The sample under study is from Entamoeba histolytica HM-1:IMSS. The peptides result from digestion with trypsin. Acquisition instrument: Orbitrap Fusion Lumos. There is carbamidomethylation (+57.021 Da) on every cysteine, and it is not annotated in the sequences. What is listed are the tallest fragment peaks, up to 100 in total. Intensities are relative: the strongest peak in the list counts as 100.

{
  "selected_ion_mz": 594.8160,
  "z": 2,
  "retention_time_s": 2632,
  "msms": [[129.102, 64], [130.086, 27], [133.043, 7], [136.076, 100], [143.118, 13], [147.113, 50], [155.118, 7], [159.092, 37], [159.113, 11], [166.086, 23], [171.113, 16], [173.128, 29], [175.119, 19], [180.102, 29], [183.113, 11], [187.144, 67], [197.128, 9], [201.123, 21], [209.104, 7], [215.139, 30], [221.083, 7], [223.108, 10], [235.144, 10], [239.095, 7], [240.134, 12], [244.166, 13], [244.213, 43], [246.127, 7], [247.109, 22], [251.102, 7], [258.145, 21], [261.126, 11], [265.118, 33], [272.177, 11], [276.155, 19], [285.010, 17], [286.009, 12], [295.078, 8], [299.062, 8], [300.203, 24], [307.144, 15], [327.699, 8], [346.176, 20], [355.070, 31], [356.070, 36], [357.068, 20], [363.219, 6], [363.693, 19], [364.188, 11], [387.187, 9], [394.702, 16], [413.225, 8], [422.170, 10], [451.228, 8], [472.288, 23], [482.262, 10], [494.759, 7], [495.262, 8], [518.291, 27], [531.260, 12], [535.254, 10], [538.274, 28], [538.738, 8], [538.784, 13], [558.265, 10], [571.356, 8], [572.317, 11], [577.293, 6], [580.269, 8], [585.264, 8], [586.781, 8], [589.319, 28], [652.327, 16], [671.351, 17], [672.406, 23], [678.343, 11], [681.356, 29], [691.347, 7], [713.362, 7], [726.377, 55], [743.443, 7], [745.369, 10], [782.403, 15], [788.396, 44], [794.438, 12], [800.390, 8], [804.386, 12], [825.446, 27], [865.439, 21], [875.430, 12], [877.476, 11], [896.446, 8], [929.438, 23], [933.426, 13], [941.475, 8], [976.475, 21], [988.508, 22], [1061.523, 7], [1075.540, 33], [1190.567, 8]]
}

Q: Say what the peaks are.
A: 147.113 = y1 | 276.155 = y2 | 589.319 = y5 | 726.377 = y6 | 363.693 = y6^2 | 825.446 = y7 | 413.225 = y7^2 | 988.508 = y8 | 494.759 = y8^2 | 1075.540 = y9 | 538.274 = y9^2 | 201.123 = b2 | 364.188 = b3 | 671.351 = b6 | 129.102 = y1-H2O | 130.086 = y1-NH3 | 258.145 = y2-H2O | 387.187 = y3-H2O | 183.113 = b2-H2O | 346.176 = b3-H2O | 173.128 = a2 | 451.228 = internal-HALE | 136.076 = immonium Y | 495.262 = y8^2 iso1

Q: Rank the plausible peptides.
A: ISYVHALEEK (99%)
Probably co-isolated: TLTSPGVIDCK, 2+, precursor 595.81. Ions: 215.139 = b2 | 307.144 = y2 | 422.170 = y3 | 535.254 = y4 | 691.347 = y6 | 788.396 = y7 | 875.430 = y8 | 976.475 = y9